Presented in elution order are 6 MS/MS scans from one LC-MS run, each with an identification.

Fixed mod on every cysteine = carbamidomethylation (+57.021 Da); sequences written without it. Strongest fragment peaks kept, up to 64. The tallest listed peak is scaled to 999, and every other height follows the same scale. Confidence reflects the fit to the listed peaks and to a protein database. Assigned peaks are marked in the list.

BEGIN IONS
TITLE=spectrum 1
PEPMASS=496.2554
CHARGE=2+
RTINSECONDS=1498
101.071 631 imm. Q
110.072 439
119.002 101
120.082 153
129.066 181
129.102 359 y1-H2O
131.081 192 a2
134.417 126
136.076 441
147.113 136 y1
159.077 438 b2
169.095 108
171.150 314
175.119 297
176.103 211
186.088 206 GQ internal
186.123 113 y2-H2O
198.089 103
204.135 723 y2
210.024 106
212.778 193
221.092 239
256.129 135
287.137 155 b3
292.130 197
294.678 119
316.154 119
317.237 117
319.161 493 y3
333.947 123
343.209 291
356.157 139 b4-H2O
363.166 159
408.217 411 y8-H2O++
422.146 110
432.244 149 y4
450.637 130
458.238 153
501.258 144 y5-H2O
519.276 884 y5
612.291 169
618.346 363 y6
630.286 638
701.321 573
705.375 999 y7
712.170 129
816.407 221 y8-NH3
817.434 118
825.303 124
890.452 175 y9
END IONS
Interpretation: TGQSVSLDGK (confidence 0.99)

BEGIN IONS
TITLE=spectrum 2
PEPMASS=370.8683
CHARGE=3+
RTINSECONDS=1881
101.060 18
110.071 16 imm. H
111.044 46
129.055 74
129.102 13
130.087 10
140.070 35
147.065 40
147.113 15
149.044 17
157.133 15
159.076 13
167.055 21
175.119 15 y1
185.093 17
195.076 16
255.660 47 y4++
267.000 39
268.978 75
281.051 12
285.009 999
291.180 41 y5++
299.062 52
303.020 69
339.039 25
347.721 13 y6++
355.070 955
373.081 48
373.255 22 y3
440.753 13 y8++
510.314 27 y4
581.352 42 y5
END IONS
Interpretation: ETDAIAHVVR (confidence 0.90)

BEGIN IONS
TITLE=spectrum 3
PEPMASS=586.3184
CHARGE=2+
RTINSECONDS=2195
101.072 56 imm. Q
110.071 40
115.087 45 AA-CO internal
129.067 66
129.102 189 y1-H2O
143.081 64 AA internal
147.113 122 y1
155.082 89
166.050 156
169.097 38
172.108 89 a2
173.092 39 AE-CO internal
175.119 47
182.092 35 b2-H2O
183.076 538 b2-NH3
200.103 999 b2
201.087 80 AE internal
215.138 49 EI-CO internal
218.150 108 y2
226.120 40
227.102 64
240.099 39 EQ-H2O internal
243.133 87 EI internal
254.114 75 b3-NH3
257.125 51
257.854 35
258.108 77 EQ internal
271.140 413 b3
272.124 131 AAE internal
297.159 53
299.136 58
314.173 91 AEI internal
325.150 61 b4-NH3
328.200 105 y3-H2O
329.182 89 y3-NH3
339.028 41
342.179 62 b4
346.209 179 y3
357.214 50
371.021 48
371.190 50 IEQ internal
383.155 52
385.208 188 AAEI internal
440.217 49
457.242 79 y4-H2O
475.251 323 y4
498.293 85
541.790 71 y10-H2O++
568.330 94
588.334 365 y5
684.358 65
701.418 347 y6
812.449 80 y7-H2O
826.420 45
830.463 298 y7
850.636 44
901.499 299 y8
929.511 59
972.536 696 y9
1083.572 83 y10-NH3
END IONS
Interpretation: AQAAEIIEQAK (confidence 0.99)

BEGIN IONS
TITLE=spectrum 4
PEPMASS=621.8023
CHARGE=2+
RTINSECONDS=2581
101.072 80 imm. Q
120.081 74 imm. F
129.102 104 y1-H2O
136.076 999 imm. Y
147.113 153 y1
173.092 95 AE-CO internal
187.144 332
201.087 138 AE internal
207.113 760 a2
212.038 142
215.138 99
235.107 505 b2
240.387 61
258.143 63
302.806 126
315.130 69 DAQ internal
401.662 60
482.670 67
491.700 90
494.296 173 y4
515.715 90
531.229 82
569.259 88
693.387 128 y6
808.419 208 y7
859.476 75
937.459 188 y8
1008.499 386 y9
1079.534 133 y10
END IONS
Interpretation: YAAEDAQFSIK (confidence 0.99)

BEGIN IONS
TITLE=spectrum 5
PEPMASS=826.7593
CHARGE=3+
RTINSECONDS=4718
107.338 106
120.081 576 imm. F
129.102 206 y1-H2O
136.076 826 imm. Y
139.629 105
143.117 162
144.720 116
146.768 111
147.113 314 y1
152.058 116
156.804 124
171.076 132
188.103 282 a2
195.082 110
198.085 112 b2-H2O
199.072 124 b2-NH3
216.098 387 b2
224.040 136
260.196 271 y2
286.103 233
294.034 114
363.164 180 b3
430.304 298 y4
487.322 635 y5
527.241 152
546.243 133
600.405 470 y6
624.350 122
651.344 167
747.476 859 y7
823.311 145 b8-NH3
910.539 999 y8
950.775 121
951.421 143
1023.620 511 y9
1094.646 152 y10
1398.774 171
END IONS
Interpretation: NTFAGEGYAGLSDTALYFIGGIIK (confidence 0.90)

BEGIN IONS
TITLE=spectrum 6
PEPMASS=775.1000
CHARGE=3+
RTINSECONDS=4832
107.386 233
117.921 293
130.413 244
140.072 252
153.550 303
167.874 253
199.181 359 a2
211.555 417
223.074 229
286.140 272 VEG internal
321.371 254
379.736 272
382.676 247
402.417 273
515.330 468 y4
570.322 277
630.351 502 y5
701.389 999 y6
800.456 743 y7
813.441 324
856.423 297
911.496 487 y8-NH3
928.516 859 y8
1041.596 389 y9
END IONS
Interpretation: LLDSEALAIVEGAIQVADLQVR (confidence 0.90)

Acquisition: Proteolysis: trypsin.